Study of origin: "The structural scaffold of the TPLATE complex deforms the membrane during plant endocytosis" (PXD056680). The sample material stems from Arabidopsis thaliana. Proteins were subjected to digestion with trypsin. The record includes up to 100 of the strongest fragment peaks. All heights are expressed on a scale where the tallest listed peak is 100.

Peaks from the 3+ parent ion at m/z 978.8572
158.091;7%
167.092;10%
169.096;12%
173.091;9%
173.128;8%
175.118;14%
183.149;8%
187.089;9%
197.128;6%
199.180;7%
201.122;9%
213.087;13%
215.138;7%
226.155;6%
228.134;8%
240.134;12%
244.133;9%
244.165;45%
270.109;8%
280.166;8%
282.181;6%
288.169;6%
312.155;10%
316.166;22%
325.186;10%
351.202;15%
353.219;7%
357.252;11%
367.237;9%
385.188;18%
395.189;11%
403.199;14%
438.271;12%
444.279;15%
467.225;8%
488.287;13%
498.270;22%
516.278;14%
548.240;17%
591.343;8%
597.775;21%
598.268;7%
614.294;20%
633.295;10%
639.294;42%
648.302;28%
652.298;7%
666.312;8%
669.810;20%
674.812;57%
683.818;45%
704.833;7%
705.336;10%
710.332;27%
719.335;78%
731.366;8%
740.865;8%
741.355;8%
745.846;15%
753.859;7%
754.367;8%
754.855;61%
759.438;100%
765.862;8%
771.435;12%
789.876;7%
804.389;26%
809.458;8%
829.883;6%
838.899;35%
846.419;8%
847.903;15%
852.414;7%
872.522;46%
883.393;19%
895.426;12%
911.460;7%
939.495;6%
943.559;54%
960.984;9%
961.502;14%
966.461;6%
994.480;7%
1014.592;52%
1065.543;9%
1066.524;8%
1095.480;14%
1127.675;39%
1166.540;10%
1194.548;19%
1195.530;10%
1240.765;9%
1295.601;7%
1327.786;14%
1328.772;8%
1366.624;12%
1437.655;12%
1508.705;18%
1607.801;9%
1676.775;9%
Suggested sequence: TDLHFPD(+57.02)PDVTAAAVSILAALPAFSLPK 0.70
Assignments: 169.096 internal-PA, 173.091 internal-TA, 173.128 internal-VT-CO, 201.122 internal-VT, 213.087 internal-PD, 226.155 y(2)-H2O, 244.165 y(2), 270.109 internal-PD(+57.02), 282.181 internal-ALP, 312.155 b(3)-H2O, 316.166 internal-PAF, 353.219 internal-AALP, 357.252 y(3), 403.199 internal-PAFS, 444.279 y(4), 467.225 b(4), 516.278 internal-PAFSL, 548.240 b(9)(2+), 591.343 y(5), 597.775 b(10)(2+), 614.294 b(5), 639.294 b(11)-H2O(2+), 648.302 b(11)(2+), 674.812 b(12)-H2O(2+), 683.818 b(12)(2+), 710.332 b(13)-H2O(2+), 719.335 b(13)(2+), 745.846 b(14)-H2O(2+), 754.855 b(14)(2+), 759.438 y(7), 804.389 b(15)(2+), 838.899 b(16)-H2O(2+), 847.903 b(16)(2+), 872.522 y(8), 883.393 b(7), 943.559 y(9), 960.984 b(18)(2+), 1014.592 y(10), 1095.480 b(9), 1127.675 y(11), 1166.540 a(10), 1194.548 b(10), 1240.765 y(12), 1295.601 b(11), 1327.786 y(13), 1366.624 b(12), 1437.655 b(13), 1508.705 b(14), 1676.775 b(16)-H2O